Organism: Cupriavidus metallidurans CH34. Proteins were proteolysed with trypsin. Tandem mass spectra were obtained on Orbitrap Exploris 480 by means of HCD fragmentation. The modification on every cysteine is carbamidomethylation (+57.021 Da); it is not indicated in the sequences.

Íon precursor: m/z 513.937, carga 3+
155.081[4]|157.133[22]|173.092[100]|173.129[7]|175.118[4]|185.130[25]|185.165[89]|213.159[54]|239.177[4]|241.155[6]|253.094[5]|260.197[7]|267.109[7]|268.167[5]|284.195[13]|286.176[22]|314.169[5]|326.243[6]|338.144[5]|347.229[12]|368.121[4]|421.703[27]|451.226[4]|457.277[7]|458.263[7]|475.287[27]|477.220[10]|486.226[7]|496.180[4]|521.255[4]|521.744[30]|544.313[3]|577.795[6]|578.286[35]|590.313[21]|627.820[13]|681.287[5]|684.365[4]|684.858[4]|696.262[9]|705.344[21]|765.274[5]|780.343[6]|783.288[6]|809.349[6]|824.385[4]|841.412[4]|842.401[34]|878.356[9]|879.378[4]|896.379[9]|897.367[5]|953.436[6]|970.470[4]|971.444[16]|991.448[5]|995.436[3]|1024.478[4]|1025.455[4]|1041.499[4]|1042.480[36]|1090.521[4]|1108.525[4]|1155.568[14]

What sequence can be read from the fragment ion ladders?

The precursor at m/z 513.937, charge 3+, has a neutral mass of 1538.789 Da.

The y ions, taken from the C-terminus, build up from water plus a proton (19.018):
y2 260.197: +241.179 = possibly K + L/I
y3 347.229: +87.032 = S
y4 475.287: +128.058 = Q
y5 590.313: +115.026 = perhaps D
y6 705.344: +115.031 = D
y7 842.401: +137.057 = H
y8 971.444: +129.043 = E
y9 1042.480: +71.036 = A
y10 1155.568: +113.088 = L/I
MH+ exceeds the last y ion by 384.23, corresponding to a gap, left open

The b ions, taken from the N-terminus, build up from a proton (1.007):
b2 173.092: +172.085 = possibly A + T
b3 286.176: +113.084 = L/I

Given the precursor mass, the b ion at 286.176 and the y ion at 1155.568 break bonds that are 99.06 apart: V

Putting the steps together: (172.085 Da)LVLAEHD(115.026 Da)QS(241.179 Da). This is not a full sequence. Read L as L or I.

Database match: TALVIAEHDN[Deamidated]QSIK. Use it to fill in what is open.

The gap of 172.085 is TA, calculated 172.085.
The gap of 115.026 is N[Deamidated], calculated 115.027.
The gap of 241.179 is IK, calculated 241.179.
Total: 1538.794 Da calculated, 1538.789 Da from the precursor.

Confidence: 99%
Ion assignments: {"260.197": "y2 +IK", "347.229": "y3 +S", "475.287": "y4 +Q", "590.313": "y5 +N[Deamidated]", "705.344": "y6 +D", "842.401": "y7 +H", "421.703": "y7++", "971.444": "y8 +E", "486.226": "y8++", "1042.480": "y9 +A", "521.744": "y9++", "1155.568": "y10 +I", "578.286": "y10++", "627.820": "y11++ +V", "684.365": "y12++ +L", "173.092": "b2 +TA", "286.176": "b3 +L", "457.277": "y4-H2O", "458.263": "y4-NH3", "824.385": "y7-H2O", "953.436": "y8-H2O", "477.220": "y8-H2O++", "1024.478": "y9-H2O", "1025.455": "y9-NH3", "155.081": "b2-H2O", "268.167": "b3-H2O", "157.133": "int. AL-CO", "185.130": "int. AL", "185.165": "int. LV-CO", "213.159": "int. LV", "253.094": "int. HD", "267.109": "int. EH", "284.195": "int. ALV", "314.169": "int. IAE", "326.243": "int. LVI", "338.144": "int. AEH", "368.121": "int. HDN[Deamidated]", "496.180": "int. HDN[Deamidated]Q"}